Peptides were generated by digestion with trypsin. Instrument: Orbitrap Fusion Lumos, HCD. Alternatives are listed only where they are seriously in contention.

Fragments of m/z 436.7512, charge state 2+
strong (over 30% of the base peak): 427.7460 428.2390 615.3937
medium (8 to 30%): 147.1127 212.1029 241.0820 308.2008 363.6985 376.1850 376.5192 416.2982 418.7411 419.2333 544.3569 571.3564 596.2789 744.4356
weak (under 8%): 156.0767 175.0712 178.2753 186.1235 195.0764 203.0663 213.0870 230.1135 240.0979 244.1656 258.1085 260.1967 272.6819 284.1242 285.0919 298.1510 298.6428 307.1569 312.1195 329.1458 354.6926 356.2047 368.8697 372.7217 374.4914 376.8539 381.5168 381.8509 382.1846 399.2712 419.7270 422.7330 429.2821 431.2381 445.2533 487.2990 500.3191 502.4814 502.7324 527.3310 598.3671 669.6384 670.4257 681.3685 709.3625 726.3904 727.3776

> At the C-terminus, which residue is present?
K, that is, lysine.

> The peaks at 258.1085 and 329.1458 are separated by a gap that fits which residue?
The gap comes to 71.0373. The residue that fits is alanine (A), residue mass 71.0371.

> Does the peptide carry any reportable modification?
No, there is none to report.

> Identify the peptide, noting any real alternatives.
QEAQRLK
Posterior probability: 0.99

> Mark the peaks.
427.7460 [prec-H2O 2+]; 428.2390 [prec-NH3 2+]; 615.3937 [y5]; 363.6985 [b6 2+]; 596.2789 [b5-NH3]; 308.2008 [y5 2+]; 544.3569 [y4]; 744.4356 [y6]; 416.2982 [y3]; 147.1127 [y1]; 241.0820 [b2-NH3]; 598.3671 [y5-NH3]; 240.0979 [b2-H2O]; 230.1135 [a2]; 709.3625 [b6-NH3]; 726.3904 [b6]; 258.1085 [b2]; 298.6428 [b5-NH3 2+]; 527.3310 [y4-NH3]; 329.1458 [b3]; 298.1510 [b5-H2O 2+]; 312.1195 [b3-NH3]; 307.1569 [b5 2+]; 260.1967 [y2]; 354.6926 [b6-H2O 2+]; 272.6819 [y4 2+]; 399.2712 [y3-NH3]; 356.2047 [int AQR]; 372.7217 [y6 2+]

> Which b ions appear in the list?
b2, b3, b5 and b6.